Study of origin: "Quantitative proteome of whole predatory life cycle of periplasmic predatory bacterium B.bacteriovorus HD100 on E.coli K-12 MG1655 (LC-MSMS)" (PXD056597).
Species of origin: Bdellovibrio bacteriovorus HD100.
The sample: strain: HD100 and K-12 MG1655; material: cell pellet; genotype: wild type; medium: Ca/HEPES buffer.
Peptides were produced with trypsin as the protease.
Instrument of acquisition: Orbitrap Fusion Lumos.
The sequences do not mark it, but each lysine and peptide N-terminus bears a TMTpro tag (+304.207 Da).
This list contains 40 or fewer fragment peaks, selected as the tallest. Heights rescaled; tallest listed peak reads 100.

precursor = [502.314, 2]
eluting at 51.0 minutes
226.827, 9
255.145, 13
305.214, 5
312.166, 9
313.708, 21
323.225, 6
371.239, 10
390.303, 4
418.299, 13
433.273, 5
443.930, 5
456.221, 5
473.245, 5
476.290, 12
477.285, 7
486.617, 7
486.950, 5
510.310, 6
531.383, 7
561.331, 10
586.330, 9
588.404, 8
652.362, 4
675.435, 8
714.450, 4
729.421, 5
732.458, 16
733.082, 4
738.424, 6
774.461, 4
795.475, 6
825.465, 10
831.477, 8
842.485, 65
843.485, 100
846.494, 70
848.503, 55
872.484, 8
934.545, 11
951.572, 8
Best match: LLGSGPR
Chance of being right: 99%
Cleavages seen: 5 of 6
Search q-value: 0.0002
From protein: Fumarate hydratase class II (fumC, Q6MNE0)
Taxon: Bdellovibrio bacteriovorus
Observed mass: 1002.613 Da
Marked peaks:
mz,ion
255.15,y(2)-NH3
305.21,cleaved tag
312.17,y(3)-NH3
390.30,a(1)
418.30,b(1)
456.22,y(5)-NH3
473.25,y(5)
531.38,b(2)
586.33,y(6)
588.40,b(3)
675.44,b(4)
714.45,b(5)-H2O
732.46,b(5)